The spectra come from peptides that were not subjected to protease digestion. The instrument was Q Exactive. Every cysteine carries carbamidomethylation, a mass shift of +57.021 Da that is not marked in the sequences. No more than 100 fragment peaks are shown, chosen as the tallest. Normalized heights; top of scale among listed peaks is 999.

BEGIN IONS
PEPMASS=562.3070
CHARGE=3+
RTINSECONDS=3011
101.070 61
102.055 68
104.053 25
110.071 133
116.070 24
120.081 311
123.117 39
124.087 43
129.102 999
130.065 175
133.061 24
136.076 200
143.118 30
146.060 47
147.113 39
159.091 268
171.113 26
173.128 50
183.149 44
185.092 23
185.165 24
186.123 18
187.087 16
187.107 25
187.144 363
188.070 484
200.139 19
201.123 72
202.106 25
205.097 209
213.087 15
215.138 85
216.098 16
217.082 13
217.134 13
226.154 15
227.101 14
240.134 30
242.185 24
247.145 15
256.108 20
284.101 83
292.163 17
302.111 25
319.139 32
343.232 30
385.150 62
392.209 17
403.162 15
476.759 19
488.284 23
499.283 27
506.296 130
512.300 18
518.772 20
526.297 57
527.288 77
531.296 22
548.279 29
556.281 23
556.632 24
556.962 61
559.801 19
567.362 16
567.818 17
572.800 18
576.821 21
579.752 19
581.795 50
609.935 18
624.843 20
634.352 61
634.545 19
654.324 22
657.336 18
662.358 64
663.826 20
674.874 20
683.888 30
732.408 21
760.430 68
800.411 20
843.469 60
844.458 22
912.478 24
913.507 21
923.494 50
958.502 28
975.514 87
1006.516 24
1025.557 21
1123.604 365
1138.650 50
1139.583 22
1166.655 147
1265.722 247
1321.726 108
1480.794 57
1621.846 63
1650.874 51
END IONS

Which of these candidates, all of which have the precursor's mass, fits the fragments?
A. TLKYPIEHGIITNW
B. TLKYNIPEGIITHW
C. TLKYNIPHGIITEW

TLKYPIEHGIITNW, choice A. b and y ion matches: 8 for A, 6 for B and 6 for C.

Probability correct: 99%
Fragment ions: 205.097 is y1; 319.139 is y2; 215.138 is b2; 343.232 is b3; 506.296 is b4; 576.821 is b10 2+; 1265.722 is b11; 683.888 is b12 2+; 187.087 is y1-H2O; 302.111 is y2-NH3; 403.162 is y3-NH3; 581.795 is y10-NH3 2+; 488.284 is b4-H2O; 567.818 is b10-H2O 2+; 187.144 is a2; 556.632 is p-NH3 3+; 102.055 is immonium E; 110.071 is immonium H; 136.076 is immonium Y; 159.091 is immonium W